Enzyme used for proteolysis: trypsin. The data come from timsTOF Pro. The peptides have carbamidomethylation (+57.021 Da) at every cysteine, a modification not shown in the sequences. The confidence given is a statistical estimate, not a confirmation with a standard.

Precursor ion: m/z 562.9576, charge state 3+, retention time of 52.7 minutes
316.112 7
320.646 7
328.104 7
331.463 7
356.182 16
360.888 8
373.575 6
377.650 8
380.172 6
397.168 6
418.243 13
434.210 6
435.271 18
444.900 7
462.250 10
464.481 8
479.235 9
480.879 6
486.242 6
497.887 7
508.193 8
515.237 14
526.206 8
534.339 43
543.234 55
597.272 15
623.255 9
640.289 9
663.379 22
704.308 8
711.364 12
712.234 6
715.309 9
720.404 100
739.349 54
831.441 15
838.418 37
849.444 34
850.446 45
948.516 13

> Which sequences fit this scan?
YNHGAPVVEGEVFLR (0.99)

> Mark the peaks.
435.271: y3, 534.339: y4, 663.379: y5, 720.404: y6, 849.444: y7, 948.516: y8, 543.234: b5, 640.289: b6, 320.646: b6++, 739.349: b7, 838.418: b8, 418.243: y3-NH3, 831.441: y7-H2O, 526.206: b5-NH3, 623.255: b6-NH3, 515.237: a5, 316.112: EGE internal